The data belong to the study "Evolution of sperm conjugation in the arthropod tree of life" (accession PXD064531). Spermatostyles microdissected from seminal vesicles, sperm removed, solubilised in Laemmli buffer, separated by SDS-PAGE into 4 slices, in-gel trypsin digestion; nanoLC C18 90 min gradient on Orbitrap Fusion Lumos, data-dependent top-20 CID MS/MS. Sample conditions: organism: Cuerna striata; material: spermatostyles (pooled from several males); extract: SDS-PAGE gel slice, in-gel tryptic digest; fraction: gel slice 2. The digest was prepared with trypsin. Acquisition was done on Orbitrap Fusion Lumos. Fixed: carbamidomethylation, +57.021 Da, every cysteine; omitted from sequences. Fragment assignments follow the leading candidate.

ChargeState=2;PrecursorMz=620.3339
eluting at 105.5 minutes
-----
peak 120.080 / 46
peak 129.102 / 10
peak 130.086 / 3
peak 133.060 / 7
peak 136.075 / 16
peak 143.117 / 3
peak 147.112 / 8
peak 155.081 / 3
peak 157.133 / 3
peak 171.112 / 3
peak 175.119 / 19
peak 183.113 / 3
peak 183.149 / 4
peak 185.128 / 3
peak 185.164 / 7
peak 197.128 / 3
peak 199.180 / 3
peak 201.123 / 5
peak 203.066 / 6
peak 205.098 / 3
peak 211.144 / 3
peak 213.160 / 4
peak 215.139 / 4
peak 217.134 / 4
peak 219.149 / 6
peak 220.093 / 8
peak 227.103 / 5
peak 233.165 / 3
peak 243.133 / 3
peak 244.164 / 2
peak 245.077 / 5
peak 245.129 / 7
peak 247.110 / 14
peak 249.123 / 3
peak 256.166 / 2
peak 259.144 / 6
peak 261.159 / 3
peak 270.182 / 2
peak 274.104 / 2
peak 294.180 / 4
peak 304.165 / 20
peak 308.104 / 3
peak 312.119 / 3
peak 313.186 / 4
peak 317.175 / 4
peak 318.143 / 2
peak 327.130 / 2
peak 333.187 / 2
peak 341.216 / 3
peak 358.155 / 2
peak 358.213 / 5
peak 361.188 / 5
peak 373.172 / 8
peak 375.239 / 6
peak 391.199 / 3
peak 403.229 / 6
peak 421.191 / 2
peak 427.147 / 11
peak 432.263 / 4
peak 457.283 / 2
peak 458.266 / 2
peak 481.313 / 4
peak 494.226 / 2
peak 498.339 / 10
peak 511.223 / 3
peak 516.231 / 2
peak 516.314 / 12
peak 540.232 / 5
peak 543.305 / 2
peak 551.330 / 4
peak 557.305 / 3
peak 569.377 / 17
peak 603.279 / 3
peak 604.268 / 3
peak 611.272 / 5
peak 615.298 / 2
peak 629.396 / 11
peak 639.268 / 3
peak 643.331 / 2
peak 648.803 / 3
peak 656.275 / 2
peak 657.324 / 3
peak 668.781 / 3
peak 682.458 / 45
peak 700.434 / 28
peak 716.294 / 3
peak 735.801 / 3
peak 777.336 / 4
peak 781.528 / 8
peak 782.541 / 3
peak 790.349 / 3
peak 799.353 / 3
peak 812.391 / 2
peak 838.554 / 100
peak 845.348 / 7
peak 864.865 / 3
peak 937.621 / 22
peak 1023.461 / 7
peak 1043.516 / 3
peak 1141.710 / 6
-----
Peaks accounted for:
y1 +R 175.119
y2 +E 304.165
y3 +V 403.229
y4 +L 516.314
y5 +L 629.396
y6 +A 700.434
b3 +(pyro)-QAE 312.119
b4 +D 427.147
b5 +I 540.232
b6 +A 611.272
a2 155.081
Possible sequences:
- (pyro)-QAEDIALLVER, high, 99%
Molecular formula: C54H90N14O19 | Matched intensity: 17% | Bond coverage: 8 of 10 | Source protein: Dynein regulatory complex protein 1 (g.11809, A0A1B6H2U9) | Location: 193-203 | Precursor neutral mass: 1238.653 Da